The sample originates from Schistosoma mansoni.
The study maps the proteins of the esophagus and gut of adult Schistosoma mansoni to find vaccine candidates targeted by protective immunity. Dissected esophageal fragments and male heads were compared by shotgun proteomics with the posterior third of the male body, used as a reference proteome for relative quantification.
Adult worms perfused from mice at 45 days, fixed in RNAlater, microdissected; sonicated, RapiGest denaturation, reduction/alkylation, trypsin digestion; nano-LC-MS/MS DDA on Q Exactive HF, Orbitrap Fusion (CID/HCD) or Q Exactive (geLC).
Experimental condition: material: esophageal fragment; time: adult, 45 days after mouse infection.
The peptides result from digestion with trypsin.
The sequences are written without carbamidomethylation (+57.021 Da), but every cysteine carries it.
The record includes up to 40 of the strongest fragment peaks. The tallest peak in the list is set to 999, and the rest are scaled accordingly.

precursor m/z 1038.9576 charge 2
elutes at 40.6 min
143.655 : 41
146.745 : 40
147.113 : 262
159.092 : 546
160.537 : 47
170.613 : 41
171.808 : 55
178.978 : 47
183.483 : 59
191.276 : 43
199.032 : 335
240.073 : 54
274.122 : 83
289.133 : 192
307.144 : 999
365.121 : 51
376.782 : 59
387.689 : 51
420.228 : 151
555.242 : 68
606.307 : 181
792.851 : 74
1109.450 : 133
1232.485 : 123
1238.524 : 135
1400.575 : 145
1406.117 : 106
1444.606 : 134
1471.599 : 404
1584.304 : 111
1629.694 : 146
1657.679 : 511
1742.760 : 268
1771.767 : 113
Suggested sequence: TSEYNDRNEQYAWICK (prob. 0.90)
PTMs: only the fixed ones
Formula: C89H129N25O31S
Error: -0.0 ppm
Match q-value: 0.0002
Taxon: Schistosoma mansoni
Matched peaks: {"147.113": "y1", "307.144": "y2", "420.228": "y3", "606.307": "y4", "1109.450": "b9", "1400.575": "b11", "1471.599": "b12", "1657.679": "b13", "289.133": "y2-18", "1742.760": "y13-17", "1629.694": "a13", "274.122": "IC internal", "159.092": "Imm-W"}